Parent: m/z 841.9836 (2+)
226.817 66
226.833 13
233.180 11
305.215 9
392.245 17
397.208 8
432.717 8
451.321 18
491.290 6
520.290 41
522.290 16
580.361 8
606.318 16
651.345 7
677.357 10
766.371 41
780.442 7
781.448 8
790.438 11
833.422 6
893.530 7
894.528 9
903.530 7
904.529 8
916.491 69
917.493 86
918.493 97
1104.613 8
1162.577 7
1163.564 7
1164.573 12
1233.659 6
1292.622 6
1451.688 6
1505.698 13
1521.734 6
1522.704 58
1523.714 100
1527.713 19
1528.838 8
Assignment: (+304.21)-WDAILAEEK(+304.21)
Confidence in the match: 90%
Chemical formula: C65[13C]14H125N13[15N]4O22
Precursor mass error: -0.6 ppm
Explained intensity: 12%
Backbone bonds with an ion: 7 of 8
Protein: Lipoprotein (Bd0193, Q6MR99)
Position in protein: 488-496
Observed mass: 1681.953 Da
Residues whose order the peaks leave open: A6-E7
Matched peaks: 451.321 y1, 580.361 y2, 780.442 y4, 893.530 y5, 491.290 b1, 606.318 b2, 677.357 b3, 790.438 b4, 903.530 b5, 305.215 whole tag, 904.529 b5 iso1
Probable second peptide in the scan: (+304.21)-SMQDPIADMLTR [z=2] - 520.290 y4, 651.345 b3, 766.371 b4, 916.491 y8, 1162.577 b8

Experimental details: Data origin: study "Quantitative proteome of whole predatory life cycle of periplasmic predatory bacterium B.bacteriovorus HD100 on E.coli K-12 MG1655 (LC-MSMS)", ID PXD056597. Species of origin: Bdellovibrio bacteriovorus HD100. The sample: strain: HD100 and K-12 MG1655; material: cell pellet; genotype: wild type; medium: Ca/HEPES buffer. Proteins were digested with trypsin. Instrument | Orbitrap Fusion Lumos.